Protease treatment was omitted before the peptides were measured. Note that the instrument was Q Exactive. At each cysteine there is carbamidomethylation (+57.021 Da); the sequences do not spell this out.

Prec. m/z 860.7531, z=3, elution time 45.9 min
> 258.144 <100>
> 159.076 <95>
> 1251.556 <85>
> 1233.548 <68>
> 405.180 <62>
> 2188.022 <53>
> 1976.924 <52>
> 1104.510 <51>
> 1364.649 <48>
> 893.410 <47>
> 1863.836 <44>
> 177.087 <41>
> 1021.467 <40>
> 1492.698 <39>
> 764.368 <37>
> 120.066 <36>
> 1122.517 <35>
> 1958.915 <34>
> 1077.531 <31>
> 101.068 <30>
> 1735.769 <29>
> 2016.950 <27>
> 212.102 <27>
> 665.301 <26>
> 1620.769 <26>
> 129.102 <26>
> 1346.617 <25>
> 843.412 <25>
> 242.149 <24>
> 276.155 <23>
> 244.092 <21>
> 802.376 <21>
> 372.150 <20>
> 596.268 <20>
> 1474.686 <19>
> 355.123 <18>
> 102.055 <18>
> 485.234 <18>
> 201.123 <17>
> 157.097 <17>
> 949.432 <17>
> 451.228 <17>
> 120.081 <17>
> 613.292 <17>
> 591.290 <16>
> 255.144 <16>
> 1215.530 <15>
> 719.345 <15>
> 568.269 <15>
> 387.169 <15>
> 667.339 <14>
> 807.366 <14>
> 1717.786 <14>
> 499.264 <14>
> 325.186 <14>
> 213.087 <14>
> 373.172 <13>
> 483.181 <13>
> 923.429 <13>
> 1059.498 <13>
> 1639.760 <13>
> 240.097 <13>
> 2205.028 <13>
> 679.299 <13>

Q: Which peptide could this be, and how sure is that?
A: {"SSQPHQVEQTELQQDQLQTVVGT": "99%"}

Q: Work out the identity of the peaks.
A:
y1 120.066
y2 177.087
y3 276.155
b6 665.301
b7 764.368
b8 893.410
b9 1021.467
b10 1122.517
b11 1251.556
b12 1364.649
b13 1492.698
b14 1620.769
b15 1735.769
b16 1863.836
b17 1976.924
y1-H2O 102.055
y2-H2O 159.076
y3-H2O 258.144
b10-H2O 1104.510
b11-H2O 1233.548
b12-H2O 1346.617
b13-H2O 1474.686
b14-NH3++ 802.376
b15-H2O 1717.786
b16-H2O++ 923.429
b17-H2O 1958.915
b19-H2O 2188.022
internal VG-CO 129.102
internal VG 157.097
internal TV 201.123
internal LQ 242.149
internal QD 244.092
internal QQD 372.150
internal QVEQ 485.234
internal PHQVE 591.290
internal PHQVEQ 719.345

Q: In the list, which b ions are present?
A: b6, b7, b8, b9, b10, b11, b12, b13, b14, b15, b16 and b17.